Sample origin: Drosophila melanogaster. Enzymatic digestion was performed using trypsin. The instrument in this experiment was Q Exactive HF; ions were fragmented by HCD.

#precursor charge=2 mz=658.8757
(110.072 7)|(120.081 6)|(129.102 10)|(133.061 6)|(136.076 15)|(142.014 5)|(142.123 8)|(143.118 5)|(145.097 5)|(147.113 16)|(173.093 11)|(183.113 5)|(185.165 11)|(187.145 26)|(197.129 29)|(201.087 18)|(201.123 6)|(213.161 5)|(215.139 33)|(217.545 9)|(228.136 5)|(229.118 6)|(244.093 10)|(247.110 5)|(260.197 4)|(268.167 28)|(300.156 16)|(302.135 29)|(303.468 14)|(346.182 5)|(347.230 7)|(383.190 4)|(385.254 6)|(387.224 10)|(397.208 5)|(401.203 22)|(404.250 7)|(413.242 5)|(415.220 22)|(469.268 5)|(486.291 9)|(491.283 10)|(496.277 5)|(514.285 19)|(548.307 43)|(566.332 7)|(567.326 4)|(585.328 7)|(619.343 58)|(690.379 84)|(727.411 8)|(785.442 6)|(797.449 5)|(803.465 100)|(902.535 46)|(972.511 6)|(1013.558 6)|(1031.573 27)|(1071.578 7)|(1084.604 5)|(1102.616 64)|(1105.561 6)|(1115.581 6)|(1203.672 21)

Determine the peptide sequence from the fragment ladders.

Precursor m/z = 658.8757, charge = 2+, neutral mass = 1315.737 Da.

y-ion ladder, read starting at the C-terminus, from H2O plus a proton (19.018):
y1 147.113: +128.095 = K
y2 260.197: +113.084 = L/I
y3 347.230: +87.033 = S
y4 404.250: +57.020 = G
y5 491.283: +87.033 = S
y6 548.307: +57.024 = G
y7 619.343: +71.036 = A
y8 690.379: +71.036 = A
y9 803.465: +113.086 = L/I
y10 902.535: +99.070 = V
y11 1031.573: +129.038 = E
y12 1102.616: +71.043 = A
y13 1203.672: +101.056 = T
Interval from the last y ion to the full peptide (MH+): 113.07 = L/I

b ions, from the N-terminus, starting at a proton (1.007):
b2 215.139: +214.132 = a gap that could be L/I + T
b4 415.220: +200.081 = a gap that could be A + E, or C + P
b5 514.285: +99.065 = V

Assigned peptide ITAEVLAAGSGSLK, theoretical mass 1315.735 Da. The ladders do not distinguish L from I.

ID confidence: 99%
Interpreted peaks: 129.102 [y1-H2O], 145.097 [TA-CO internal], 147.113 [y1], 173.093 [TA internal], 183.113 [SL-H2O internal], 185.165 [VL-CO internal], 187.145 [a2], 197.129 [b2-H2O], 201.087 [AE internal], 201.123 [SL internal], 213.161 [VL internal], 215.139 [b2], 229.118 [EV internal], 260.197 [y2], 268.167 [b3-H2O], 300.156 [AEV internal], 302.135 [TAE internal], 347.230 [y3], 387.224 [y4-NH3], 397.208 [b4-H2O], 401.203 [TAEV internal], 404.250 [y4], 413.242 [AEVL internal], 415.220 [b4], 486.291 [a5], 491.283 [y5], 496.277 [b5-H2O], 514.285 [b5], 548.307 [y6], 619.343 [y7], 690.379 [y8], 803.465 [y9], 902.535 [y10], 1013.558 [y11-H2O], 1031.573 [y11], 1084.604 [y12-H2O], 1102.616 [y12], 1203.672 [y13]